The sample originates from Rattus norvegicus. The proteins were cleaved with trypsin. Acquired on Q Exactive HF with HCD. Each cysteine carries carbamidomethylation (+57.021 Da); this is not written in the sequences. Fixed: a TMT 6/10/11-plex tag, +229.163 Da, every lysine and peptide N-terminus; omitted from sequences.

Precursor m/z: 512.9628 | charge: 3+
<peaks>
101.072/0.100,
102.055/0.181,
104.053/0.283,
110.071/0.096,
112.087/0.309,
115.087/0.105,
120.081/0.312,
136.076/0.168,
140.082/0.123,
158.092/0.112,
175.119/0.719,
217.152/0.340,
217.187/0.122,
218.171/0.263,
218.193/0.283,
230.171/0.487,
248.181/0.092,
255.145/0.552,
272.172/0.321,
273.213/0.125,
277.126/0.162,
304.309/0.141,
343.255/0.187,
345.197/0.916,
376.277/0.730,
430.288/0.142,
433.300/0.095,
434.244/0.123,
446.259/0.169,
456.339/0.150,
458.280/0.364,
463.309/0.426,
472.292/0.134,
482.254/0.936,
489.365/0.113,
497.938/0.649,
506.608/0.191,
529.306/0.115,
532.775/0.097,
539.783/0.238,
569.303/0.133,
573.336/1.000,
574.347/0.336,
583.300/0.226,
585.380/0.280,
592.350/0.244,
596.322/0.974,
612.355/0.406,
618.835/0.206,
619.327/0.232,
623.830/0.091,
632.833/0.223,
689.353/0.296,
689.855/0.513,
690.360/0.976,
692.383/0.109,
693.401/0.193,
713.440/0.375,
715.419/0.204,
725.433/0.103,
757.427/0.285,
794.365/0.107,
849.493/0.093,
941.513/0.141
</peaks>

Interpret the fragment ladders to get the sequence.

Precursor (3+) at m/z 512.9628: neutral mass 1535.867 Da.

In the y series, reading runs from the C-terminus and begins at water plus a proton (19.018):
y1 376.277: +357.259 = K(+229.16)
y2 463.309: +87.032 = S
y3 592.350: +129.041 = E
y4 693.401: +101.051 = T
Subtracting the last y ion from MH+: 843.47 = an open gap

b series, read from the N-terminus, beginning at a proton (1.007):
b1 343.255: +342.248 = L/I with the terminal +229.16
b2 456.339: +113.084 = L/I
b3 585.380: +129.041 = E
b4 713.440: +128.060 = Q

Between the cleavages of b 713.440 and y 693.401, by the precursor mass: 131.04 = M

Match: LIEQMTESK, calculated mass 1535.863 Da. These steps cannot tell L from I.

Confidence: very high
Ion assignments: {"376.277": "y1", "463.309": "y2", "592.350": "y3", "693.401": "y4", "343.255": "b1", "456.339": "b2", "585.380": "b3", "713.440": "b4", "101.072": "Imm-Q", "102.055": "Imm-E", "104.053": "Imm-M", "230.171": "whole tag"}